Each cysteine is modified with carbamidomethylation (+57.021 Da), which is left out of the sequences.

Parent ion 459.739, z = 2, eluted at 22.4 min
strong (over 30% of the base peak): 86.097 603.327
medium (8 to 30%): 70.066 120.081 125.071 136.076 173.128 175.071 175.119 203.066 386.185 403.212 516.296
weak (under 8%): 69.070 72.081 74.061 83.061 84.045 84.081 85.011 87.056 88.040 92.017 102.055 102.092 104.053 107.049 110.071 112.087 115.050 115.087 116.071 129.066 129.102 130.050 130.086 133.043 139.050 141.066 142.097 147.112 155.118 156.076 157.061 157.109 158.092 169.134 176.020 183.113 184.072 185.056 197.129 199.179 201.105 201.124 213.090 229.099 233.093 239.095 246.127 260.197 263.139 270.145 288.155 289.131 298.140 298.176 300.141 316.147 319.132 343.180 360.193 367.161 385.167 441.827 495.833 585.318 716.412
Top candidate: DSISLPMR, high, 99%
Modifications: none; Molecular formula: C38H67N11O13S; Calculated mass: 917.4641 Da; Share of listed intensity explained: 69%; Bonds covered: 5 of 7; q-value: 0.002; Protein: Single-stranded nucleic acid-binding protein (SBP1, P10080); Residues: 211-218; Protein's organism: Saccharomyces cerevisiae; Precursor neutral mass: 917.463 Da; Order not shown by the fragments: D1-S2, P6-M7
Peaks accounted for: 70.066 P immonium, 86.097 L/I immonium, 88.040 a_1, 104.053 M immonium, 112.087 R-NH3 immonium, 157.109 y_1-H2O, 158.092 y_1-NH3, 173.128 internal SI-CO, 175.071 a_2, 175.119 y_1, 183.113 internal SI-H2O, 185.056 b_2-H2O, 201.105 internal PM-CO, 201.124 internal SI, 203.066 b_2, 229.099 internal PM, 288.155 a_3, 289.131 y_2-NH3, 298.140 b_3-H2O, 298.176 internal SLP, 316.147 b_3, 385.167 b_4-H2O, 386.185 y_3-NH3, 403.212 y_3, 516.296 y_4, 585.318 y_5-H2O, 603.327 y_5, 716.412 y_6

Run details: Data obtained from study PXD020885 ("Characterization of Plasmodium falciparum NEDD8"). Derived from Saccharomyces cerevisiae. The digest was prepared with trypsin. Peptides were fragmented with HCD and the spectra were recorded on Q Exactive HF.